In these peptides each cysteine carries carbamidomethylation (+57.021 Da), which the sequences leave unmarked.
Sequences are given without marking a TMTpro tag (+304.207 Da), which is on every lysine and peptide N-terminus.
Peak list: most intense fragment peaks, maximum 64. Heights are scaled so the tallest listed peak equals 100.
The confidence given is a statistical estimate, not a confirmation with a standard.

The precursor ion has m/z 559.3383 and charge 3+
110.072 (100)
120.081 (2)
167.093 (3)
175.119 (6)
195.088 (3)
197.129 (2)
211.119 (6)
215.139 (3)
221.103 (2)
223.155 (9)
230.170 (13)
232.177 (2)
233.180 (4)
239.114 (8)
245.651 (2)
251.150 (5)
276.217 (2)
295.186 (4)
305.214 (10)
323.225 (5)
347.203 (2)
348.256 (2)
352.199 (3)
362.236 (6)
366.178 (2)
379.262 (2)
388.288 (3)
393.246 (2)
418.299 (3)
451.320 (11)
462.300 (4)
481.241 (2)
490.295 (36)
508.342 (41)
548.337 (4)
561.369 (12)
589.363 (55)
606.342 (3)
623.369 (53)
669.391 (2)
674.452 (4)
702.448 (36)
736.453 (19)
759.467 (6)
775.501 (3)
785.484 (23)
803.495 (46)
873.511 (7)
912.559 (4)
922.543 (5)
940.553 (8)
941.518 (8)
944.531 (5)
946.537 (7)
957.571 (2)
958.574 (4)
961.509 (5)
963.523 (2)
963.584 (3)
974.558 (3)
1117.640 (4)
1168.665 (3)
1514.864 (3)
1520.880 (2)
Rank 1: GQVITHIN[Deamidated]GK
Reliability: 99%
Formula: C62[13C]14H128N16[15N]4O21 | Theoretical neutral mass: 1674.9914 Da | Backbone bonds with an ion: 9 of 9 | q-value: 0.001 | Protein: Succinate dehydrogenase [ubiquinone] flavoprotein subunit, mitochondrial (LOC103055336, A0A9F2RA87) | Order not fixed by the main ion series: none
Fragment annotation:
110.072 (100) = imm(H)
120.081 (2) = ?
167.093 (3) = ?
175.119 (6) = ?
195.088 (3) = ?
197.129 (2) = internal-IT-18
211.119 (6) = internal-TH-28
215.139 (3) = internal-IT
221.103 (2) = internal-TH-18
223.155 (9) = internal-HI-28
230.170 (13) = ?
232.177 (2) = ?
233.180 (4) = ?
239.114 (8) = internal-TH
245.651 (2) = ?
251.150 (5) = internal-HI
276.217 (2) = ?
295.186 (4) = ?
305.214 (10) = whole tag
323.225 (5) = ?
347.203 (2) = ?
348.256 (2) = ?
352.199 (3) = internal-ITH
362.236 (6) = b1
366.178 (2) = internal-HIN[Deamidated]
379.262 (2) = ?
388.288 (3) = ?
393.246 (2) = ?
418.299 (3) = ?
451.320 (11) = y1
462.300 (4) = a2
481.241 (2) = ?
490.295 (36) = b2
508.342 (41) = y2
548.337 (4) = ?
561.369 (12) = a3
589.363 (55) = b3
606.342 (3) = y3-17
623.369 (53) = y3
669.391 (2) = ?
674.452 (4) = a4
702.448 (36) = b4
736.453 (19) = y4
759.467 (6) = ?
775.501 (3) = a5
785.484 (23) = b5-18
803.495 (46) = b5
873.511 (7) = y5
912.559 (4) = a6
922.543 (5) = b6-18
940.553 (8) = b6
941.518 (8) = ?
944.531 (5) = ?
946.537 (7) = ?
957.571 (2) = ?
958.574 (4) = ?
961.509 (5) = ?
963.523 (2) = ?
963.584 (3) = ?
974.558 (3) = y6
1117.640 (4) = ?
1168.665 (3) = b8
1514.864 (3) = ?
1520.880 (2) = ?

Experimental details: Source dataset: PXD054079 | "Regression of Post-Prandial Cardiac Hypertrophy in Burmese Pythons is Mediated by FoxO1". The sample originates from Python bivittatus. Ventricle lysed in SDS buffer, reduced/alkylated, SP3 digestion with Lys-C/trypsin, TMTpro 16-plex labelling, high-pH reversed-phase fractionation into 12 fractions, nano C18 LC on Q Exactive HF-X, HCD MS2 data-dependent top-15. Digestion was done with trypsin. Instrument used: Q Exactive HF-X. Multiply charged fragments may be listed at their singly charged m/z, since the data were charge-deconvoluted.